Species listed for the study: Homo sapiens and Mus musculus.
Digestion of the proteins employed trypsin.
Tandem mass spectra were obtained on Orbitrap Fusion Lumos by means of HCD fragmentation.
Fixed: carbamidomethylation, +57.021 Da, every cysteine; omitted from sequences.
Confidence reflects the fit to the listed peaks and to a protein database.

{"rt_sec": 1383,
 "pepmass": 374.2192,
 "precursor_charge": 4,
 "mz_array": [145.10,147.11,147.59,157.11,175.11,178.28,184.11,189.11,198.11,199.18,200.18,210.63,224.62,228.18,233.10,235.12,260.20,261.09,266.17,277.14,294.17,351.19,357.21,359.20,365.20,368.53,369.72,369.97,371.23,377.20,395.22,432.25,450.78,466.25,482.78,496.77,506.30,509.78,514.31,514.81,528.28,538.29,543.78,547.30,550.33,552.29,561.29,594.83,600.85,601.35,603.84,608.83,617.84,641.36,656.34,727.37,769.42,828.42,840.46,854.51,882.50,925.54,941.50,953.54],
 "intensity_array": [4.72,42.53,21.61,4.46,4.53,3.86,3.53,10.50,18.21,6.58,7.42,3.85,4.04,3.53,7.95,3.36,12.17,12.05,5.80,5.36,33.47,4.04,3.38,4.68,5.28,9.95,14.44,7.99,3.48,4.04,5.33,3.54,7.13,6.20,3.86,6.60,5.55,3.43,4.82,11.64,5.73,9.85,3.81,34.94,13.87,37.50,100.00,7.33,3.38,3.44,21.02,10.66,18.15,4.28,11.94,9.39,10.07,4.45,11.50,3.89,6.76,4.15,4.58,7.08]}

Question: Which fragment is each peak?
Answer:
147.11  y1
147.59  b2++
189.11  b3-H2O++
198.11  b3++
224.62  b4-H2O++
260.20  y2
266.17  a2
277.14  b2-NH3
294.17  b2
369.72  precursor-H2O++++
369.97  precursor-NH3++++
377.20  b3-H2O
395.22  b3
432.25  b7++
450.78  y7++
466.25  b4
496.77  b8++
506.30  y8-NH3++
514.81  y8++
528.28  int LREE
550.33  y9++
552.29  b9-H2O++
561.29  b9++
600.85  y10++
601.35  y10++ 13C
608.83  b10-H2O++
617.84  b10++

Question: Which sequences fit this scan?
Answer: RHTAQLREELLK
Match confidence: high

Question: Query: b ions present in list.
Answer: b2, b3, b4, b7, b8, b9 and b10.

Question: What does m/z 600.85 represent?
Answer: The ion y10++ gives the peak at m/z 600.85; it corresponds to the last 10 residues (TAQLREELLK), charge 2+.

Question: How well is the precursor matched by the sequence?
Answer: Theory gives m/z 374.2191; the error is then +0.2 ppm.